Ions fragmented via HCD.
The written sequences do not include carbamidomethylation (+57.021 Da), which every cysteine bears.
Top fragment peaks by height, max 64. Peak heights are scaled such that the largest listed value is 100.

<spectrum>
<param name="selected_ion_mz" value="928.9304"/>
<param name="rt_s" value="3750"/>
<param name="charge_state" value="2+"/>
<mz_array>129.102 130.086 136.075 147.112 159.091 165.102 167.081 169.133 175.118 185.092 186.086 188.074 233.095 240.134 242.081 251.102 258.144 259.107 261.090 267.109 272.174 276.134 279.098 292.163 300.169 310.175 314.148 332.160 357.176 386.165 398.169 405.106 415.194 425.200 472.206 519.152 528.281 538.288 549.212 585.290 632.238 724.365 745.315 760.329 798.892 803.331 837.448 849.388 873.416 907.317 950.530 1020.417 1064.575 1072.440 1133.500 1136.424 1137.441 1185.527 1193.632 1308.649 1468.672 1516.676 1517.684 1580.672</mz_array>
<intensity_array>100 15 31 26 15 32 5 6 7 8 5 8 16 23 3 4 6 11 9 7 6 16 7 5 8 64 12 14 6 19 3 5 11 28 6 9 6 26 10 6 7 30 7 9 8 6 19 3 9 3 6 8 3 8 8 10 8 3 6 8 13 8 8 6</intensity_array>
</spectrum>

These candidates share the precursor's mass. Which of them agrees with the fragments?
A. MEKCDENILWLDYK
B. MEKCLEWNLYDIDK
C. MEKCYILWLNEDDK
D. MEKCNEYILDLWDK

MEKCDENILWLDYK (A).

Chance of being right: 99%
Assigned peaks:
147.11  y1+
310.18  y2+
425.20  y3+
538.29  y4+
724.37  y5+
837.45  y6+
950.53  y7+
1064.58  y8+
1193.63  y9+
1308.65  y10+
1468.67  y11+
798.89  y12++
261.09  b2+
549.21  b4+
907.32  b7+
1020.42  b8+
1133.50  b9+
129.10  y1-H2O+
130.09  y1-NH3+
292.16  y2-H2O+
233.10  a2+
240.13  int(EK-H2O)
251.10  int(DY-CO)
258.14  int(EK)
272.17  int(LW-CO)
279.10  int(DY)
300.17  int(LW)
357.18  int(ENI)
405.11  int(CDE)
415.19  int(WLD)
472.21  int(DENI)
519.15  int(CDEN)
528.28  int(LWLD)
136.08  Imm-Y
159.09  Imm-W